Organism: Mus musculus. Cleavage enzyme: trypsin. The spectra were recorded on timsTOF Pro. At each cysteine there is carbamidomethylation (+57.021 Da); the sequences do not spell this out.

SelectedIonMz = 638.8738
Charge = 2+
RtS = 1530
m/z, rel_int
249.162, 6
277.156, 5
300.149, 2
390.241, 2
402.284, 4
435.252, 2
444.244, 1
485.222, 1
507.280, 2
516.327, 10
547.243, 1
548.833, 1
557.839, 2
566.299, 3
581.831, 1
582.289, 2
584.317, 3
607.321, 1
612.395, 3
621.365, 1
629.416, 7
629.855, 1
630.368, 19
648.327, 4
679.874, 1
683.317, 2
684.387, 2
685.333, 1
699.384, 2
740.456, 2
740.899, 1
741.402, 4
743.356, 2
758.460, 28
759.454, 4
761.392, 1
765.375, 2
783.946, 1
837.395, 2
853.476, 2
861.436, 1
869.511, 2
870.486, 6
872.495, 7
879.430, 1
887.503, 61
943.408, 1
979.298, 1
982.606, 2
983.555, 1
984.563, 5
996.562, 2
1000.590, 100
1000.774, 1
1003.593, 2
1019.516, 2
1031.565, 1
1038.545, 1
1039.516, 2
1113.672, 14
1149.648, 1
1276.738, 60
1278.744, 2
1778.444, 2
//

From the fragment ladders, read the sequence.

The precursor ion at m/z 638.8738 carries charge 2+, so its neutral mass is 1275.733 Da.

y series, C-terminal end first, starting from the mass of water plus a proton (19.018):
y? 402.284: +383.266 = an unresolved gap
y? 516.327: +114.043 = N
y? 629.416: +113.089 = L/I
y? 758.460: +129.044 = E
y? 887.503: +129.043 = E
y? 1000.590: +113.087 = L/I
y? 1113.672: +113.082 = L/I
Remaining mass between the last y ion and MH+: 163.07 = Y

Here is the b series, read from the N-terminus and starting from a proton (1.007):
b2 277.156: +276.149 = a gap consistent with L/I + Y
b3 390.241: +113.085 = L/I
b5 648.327: +258.086 = a gap consistent with E + E

These steps get as far as YLLEELN[383.266], leaving the gaps open. Each L may be isoleucine.

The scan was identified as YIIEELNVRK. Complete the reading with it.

Gap 383.266 -> VRK (383.264)
Whole peptide: calculated 1275.719 Da, measured 1275.733.

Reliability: 0.99
Peak annotations: 249.162 [a2] | 277.156 [b2] | 390.241 [b3] | 402.284 [y3] | 435.252 [y7-H2O 2+] | 516.327 [y4] | 548.833 [y9-NH3 2+] | 612.395 [y5-NH3] | 629.416 [y5] | 629.855 [prec-H2O 2+] | 630.368 [prec-NH3 2+] | 648.327 [b5] | 740.456 [y6-H2O] | 758.460 [y6] | 870.486 [y7-NH3] | 887.503 [y7] | 983.555 [y8-NH3] | 1000.590 [y8] | 1113.672 [y9] | 1276.738 [prec]